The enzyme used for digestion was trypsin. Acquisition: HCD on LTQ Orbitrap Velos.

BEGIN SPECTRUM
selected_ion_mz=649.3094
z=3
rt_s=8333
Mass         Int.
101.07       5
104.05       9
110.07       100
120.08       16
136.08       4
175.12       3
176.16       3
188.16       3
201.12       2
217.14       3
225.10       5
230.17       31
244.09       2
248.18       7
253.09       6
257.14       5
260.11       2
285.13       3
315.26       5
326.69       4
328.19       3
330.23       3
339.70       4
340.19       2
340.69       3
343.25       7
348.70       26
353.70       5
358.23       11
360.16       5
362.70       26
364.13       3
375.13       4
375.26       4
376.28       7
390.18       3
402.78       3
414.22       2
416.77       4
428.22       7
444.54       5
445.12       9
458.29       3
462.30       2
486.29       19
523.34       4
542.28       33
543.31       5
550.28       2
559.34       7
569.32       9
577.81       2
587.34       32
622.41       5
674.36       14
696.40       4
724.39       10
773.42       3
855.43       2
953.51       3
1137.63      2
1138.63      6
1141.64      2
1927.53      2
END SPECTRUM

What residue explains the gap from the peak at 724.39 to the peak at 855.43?
The gap is 131.04, which matches methionine (M), residue mass 131.04.

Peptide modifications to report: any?
Yes. To be listed: a TMT 6/10/11-plex tag on the N-terminus.

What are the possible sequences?
  [+229.1629]-QQTHMLDVMQDHFS (prob. 0.99)

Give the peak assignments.
immonium Q	101.07
immonium M	104.05
immonium H	110.07
immonium F	120.08
DH-28 internal	225.10
whole tag	230.17
QD internal	244.09
DH internal	253.09
HF-28 internal	257.14
MQ internal	260.11
HF internal	285.13
LDV internal	328.19
a1	330.23
b4-18^2	353.70
b1	358.23
MLD internal	360.16
b4^2	362.70
MQD internal	375.13
y3	390.18
b5^2	428.22
a2	458.29
b2	486.29
b7^2	542.28
a3	559.34
b3-18	569.32
b3	587.34
a4	696.40
b4	724.39
b5	855.43

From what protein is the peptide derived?
Clusterin (CLU, P10909), residues 168 to 181.

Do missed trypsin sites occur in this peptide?
No missed sites.

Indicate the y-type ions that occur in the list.
y3.